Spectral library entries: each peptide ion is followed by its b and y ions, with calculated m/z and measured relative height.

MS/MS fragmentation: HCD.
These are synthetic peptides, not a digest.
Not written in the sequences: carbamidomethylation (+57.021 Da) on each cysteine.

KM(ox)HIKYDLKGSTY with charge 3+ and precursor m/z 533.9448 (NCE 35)
182.081,100 <y1>
276.138,23 <b2>
283.129,29 <y2>
327.691,26 <b5^2>
409.223,9 <b6^2>
413.197,23 <b3>
466.737,14 <b7^2>
526.281,34 <b4>
537.777,11 <y9^2>
555.277,20 <y5>
587.326,11 <b9^2>
615.837,11 <b10^2>
659.353,11 <b11^2>
662.848,20 <y11^2>
668.361,26 <y6>
709.877,14 <b12^2>
736.366,37 <y12^2>
783.388,29 <y7>
946.452,34 <y8>
1045.550,6 <b8>
1074.547,9 <y9>
1187.631,6 <y10>

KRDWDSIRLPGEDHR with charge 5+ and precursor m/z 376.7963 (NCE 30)
156.593,33 <y2^2>
175.119,45 <y1>
200.619,8 <b3^2>
214.106,31 <y3^2>
293.658,2 <b4^2>
307.138,2 <y5^2>
312.178,100 <y2>
353.189,6 <b8^3>
355.664,20 <y6^2>
364.868,12 <y9^3>
390.884,4 <b9^3>
393.879,24 <y10^3>
400.230,8 <b3>
412.206,4 <y7^2>
427.205,20 <y3>
432.221,12 <y11^3>
485.256,2 <b12^3>
490.257,14 <y8^2>
529.281,10 <b8^2>
546.799,22 <y9^2>
556.247,8 <y4>
569.285,6 <b14^3>
585.823,6 <b9^2>
586.310,6 <b4>
590.315,14 <y10^2>
613.269,20 <y5>
647.829,14 <y11^2>
662.860,8 <b11^2>
710.322,8 <y6>

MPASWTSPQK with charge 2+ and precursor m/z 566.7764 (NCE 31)
147.113,8 <y1>
229.101,11 <b2>
275.171,2 <y2>
300.138,23 <b3>
372.224,32 <y3>
387.170,5 <b4>
459.256,15 <y4>
501.256,100 <y9^2>
560.304,23 <y5>
746.383,20 <y6>
761.329,3 <b7>
833.415,55 <y7>
904.452,56 <y8>
986.440,2 <b9>
1001.505,51 <y9>

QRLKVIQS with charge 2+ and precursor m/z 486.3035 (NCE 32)
106.050,11 <y1>
234.108,48 <y2>
263.677,3 <b4^2>
285.167,16 <b2>
313.211,20 <b5^2>
347.193,9 <y3>
369.753,27 <b6^2>
398.251,16 <b3>
433.782,23 <b7^2>
526.346,49 <b4>
625.414,100 <b5>
738.498,98 <b6>
866.557,3 <b7>

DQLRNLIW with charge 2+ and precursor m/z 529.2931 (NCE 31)
205.097,74 <y1>
244.093,10 <b2>
314.164,8 <b5^2>
318.181,11 <y2>
370.706,15 <b6^2>
513.278,4 <b4>
627.321,29 <b5>
701.409,5 <y5>
740.405,89 <b6>
814.493,9 <y6>
853.489,100 <b7>

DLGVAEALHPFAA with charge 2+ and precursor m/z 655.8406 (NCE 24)
161.092,3 <y2>
229.118,27 <b2>
286.140,70 <b3>
385.208,46 <b4>
405.213,20 <y4>
456.245,15 <b5>
463.740,3 <y9^2>
513.274,2 <y10^2>
541.785,6 <y11^2>
542.272,17 <y5>
575.798,2 <b11^2>
585.288,7 <b6>
598.327,2 <y12^2>
611.317,5 <b12^2>
655.356,21 <y6>
726.393,17 <y7>
769.409,6 <b8>
855.436,25 <y8>
906.468,10 <b9>
926.473,100 <y9>
1025.542,7 <y10>
1082.563,29 <y11>
1150.589,2 <b11>

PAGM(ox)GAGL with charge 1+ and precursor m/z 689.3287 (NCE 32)
169.097,20 <b2>
189.123,16 <y2>
226.119,69 <b3>
317.182,18 <y4>
373.154,100 <b4>
430.175,24 <b5>
464.217,17 <y5>
501.213,70 <b6>
521.239,38 <y6>
558.234,13 <b7>
592.276,14 <y7>

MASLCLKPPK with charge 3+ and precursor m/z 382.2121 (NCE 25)
147.113,13 <y1>
203.085,14 <b2>
244.166,12 <y2>
290.117,1 <b3>
341.218,76 <y3>
371.718,28 <y6^2>
428.260,30 <y7^2>
469.313,16 <y4>
471.776,66 <y8^2>
507.294,100 <y9^2>
582.397,19 <y5>
742.428,47 <y6>
855.512,7 <y7>

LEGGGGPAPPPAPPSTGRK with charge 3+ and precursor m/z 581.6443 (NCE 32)
147.113,17 <y1>
243.134,21 <b2>
300.155,4 <b3>
323.188,10 <y6^2>
371.714,91 <y7^2>
455.759,8 <y9^2>
461.283,5 <y4>
471.220,9 <b6>
504.285,41 <y10^2>
548.315,7 <y5>
552.812,100 <y11^2>
568.273,4 <b7>
588.330,4 <y12^2>
639.310,46 <b8>
645.368,40 <y6>
722.389,4 <y16^2>
736.362,13 <b9>
742.421,59 <y7>
750.900,38 <y17^2>
813.458,10 <y8>
815.421,11 <y18^2>
910.510,41 <y9>
1001.505,13 <b12>
1007.563,29 <y10>
1104.616,17 <y11>

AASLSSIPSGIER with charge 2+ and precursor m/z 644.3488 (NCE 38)
143.081,12 <b2>
175.119,16 <y1>
230.114,20 <b3>
304.162,2 <y2>
329.680,3 <y6^2>
343.198,2 <b4>
430.230,1 <b5>
474.267,3 <y4>
561.299,4 <y5>
658.352,100 <y6>
771.436,12 <y7>
858.468,25 <y8>
945.500,46 <y9>
1058.584,4 <y10>
1145.616,4 <y11>

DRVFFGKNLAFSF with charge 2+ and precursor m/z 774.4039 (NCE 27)
166.086,28 <y1>
253.118,62 <y2>
272.135,17 <b2>
371.204,23 <b3>
400.187,38 <y3>
425.732,3 <b7^2>
471.224,12 <y4>
482.754,14 <b8^2>
518.272,67 <b4>
539.296,29 <b9^2>
574.814,47 <b10^2>
584.308,8 <y5>
648.348,100 <b11^2>
665.341,83 <b5>
691.864,69 <b12^2>
698.351,7 <y6>
716.890,74 <y12^2>
722.362,22 <b6>
850.457,48 <b7>
883.467,7 <y8>
964.500,21 <b8>
1030.536,5 <y9>
1077.584,28 <b9>
1148.621,55 <b10>
1295.690,9 <b11>

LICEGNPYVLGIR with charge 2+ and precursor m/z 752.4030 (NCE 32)
175.119,9 <y1>
227.175,15 <b2>
288.203,2 <y2>
345.224,16 <y3>
387.206,11 <b3>
409.250,5 <y7^2>
458.309,22 <y4>
516.249,2 <b4>
557.377,10 <y5>
573.270,1 <b5>
639.319,3 <y11^2>
687.313,2 <b6>
720.440,7 <y6>
817.493,100 <y7>
931.536,16 <y8>
988.557,51 <y9>
1117.600,33 <y10>
1277.631,57 <y11>